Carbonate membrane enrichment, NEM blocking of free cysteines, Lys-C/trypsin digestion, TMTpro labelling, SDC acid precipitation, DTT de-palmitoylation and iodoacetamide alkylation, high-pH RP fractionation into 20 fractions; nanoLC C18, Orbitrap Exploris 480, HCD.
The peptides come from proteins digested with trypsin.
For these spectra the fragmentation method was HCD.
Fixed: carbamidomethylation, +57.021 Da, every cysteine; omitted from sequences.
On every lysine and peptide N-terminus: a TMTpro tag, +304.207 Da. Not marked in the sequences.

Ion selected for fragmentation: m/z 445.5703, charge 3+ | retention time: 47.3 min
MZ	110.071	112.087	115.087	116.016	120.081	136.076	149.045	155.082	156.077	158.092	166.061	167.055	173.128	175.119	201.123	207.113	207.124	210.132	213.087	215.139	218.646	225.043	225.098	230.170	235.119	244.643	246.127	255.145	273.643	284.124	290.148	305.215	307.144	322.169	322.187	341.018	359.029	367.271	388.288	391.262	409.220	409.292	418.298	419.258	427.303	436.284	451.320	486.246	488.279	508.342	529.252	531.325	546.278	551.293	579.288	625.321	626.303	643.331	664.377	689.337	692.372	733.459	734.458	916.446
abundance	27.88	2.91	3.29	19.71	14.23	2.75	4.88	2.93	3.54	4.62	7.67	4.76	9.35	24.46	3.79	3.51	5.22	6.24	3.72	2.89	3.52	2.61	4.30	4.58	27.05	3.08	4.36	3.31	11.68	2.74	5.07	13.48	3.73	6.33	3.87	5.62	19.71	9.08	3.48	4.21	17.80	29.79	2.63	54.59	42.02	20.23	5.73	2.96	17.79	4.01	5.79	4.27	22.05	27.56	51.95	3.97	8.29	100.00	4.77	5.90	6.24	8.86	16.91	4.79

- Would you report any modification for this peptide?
  No, there is none to report.

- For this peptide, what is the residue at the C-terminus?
  Arginine, i.e. R.

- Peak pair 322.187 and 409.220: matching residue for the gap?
  Peak-to-peak difference 87.033; matches serine (S), residue mass 87.032.

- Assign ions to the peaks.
  175.119: y(1)+; 322.187: y(2)+; 409.220: y(3)+; 546.278: y(4)+; 273.643: y(4)++; 643.331: y(5)+; 322.169: y(5)++; 916.446: y(7)+; 419.258: b(1)+; 579.288: b(2)+; 692.372: b(3)+; 158.092: y(1)-NH3+; 529.252: y(4)-NH3+; 625.321: y(5)-H2O+; 626.303: y(5)-NH3+; 391.262: a(1)+; 551.293: a(2)+; 664.377: a(3)+; 207.124: PH-CO internal; 225.098: HS internal; 235.119: PH internal; 110.071: imm(H); 112.087: imm(R-NH3); 120.081: imm(F); 305.215: tag ion

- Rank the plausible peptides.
  NCIPHSFR (0.99)

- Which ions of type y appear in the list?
  y1, y2, y3, y4, y5 and y7.

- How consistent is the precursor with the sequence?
  Theoretical m/z = 445.5701, thus error = +0.4 ppm.